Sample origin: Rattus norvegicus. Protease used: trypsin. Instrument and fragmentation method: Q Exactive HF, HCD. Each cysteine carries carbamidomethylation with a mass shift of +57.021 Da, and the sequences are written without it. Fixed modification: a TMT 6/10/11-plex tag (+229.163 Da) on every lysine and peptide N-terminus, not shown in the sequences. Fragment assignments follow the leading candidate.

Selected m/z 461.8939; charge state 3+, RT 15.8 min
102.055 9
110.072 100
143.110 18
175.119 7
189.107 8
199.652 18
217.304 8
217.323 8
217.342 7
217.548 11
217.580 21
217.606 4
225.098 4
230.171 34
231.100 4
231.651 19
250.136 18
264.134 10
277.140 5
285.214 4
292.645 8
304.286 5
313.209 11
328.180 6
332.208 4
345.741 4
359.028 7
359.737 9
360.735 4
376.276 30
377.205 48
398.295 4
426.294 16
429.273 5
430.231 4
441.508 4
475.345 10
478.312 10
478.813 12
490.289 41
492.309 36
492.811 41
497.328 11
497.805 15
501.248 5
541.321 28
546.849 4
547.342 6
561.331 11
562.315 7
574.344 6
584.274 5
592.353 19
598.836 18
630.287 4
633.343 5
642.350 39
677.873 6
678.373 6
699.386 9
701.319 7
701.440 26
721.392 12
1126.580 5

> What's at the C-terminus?
R = arginine.

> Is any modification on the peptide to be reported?
Nope.

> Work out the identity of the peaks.
175.119: y1 +R, 501.248: y3 +YY, 630.287: y4 +E, 701.319: y5 +A, 264.134: b2 2+ +CH, 584.274: b3 +G, 292.645: b3 2+, 102.055: immonium E, 110.072: immonium H, 230.171: tag ion

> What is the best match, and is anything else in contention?
CHGVAEYYR
Confidence in the match: 0.90
Next best: none close